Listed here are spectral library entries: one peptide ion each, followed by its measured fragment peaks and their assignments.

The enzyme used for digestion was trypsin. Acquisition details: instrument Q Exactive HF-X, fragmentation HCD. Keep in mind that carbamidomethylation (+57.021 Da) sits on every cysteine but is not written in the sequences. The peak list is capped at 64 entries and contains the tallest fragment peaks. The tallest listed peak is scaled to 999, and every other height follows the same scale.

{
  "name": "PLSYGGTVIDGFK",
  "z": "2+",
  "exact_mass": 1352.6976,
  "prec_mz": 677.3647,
  "ms2": [[101.073, 70], [110.073, 84], [115.089, 71], [120.083, 143, "imm(F)"], [129.104, 120, "y1-H2O"], [130.088, 93, "y1-NH3"], [136.078, 999, "imm(Y)"], [141.104, 101], [147.115, 187, "y1"], [157.136, 57], [169.100, 137], [175.122, 123], [183.152, 484, "a2"], [201.126, 70], [211.147, 232, "b2"], [214.122, 58], [229.121, 57], [283.145, 65], [298.181, 119, "b3"], [310.181, 164], [336.124, 114], [343.166, 80], [351.208, 92, "y3"], [371.209, 114], [423.266, 127], [428.263, 101], [445.197, 80], [458.209, 89], [459.254, 71], [466.238, 60, "y4"], [467.213, 112], [473.184, 82], [474.311, 75], [484.295, 151], [493.728, 55], [502.733, 67], [544.259, 89], [552.310, 150], [572.257, 179], [572.343, 79], [573.383, 68], [650.372, 95], [651.380, 142], [668.381, 165], [669.396, 58], [735.320, 137], [742.447, 173], [758.468, 58], [765.425, 320], [818.356, 158], [831.449, 88], [836.465, 360, "y8"], [837.499, 92], [855.517, 392], [857.477, 221], [893.484, 139, "y9"], [949.549, 196], [959.510, 96], [970.547, 75], [1004.461, 318], [1020.552, 213], [1056.553, 81, "y10"], [1143.585, 278, "y11"], [1173.609, 66]]
}
Estimated confidence: 99%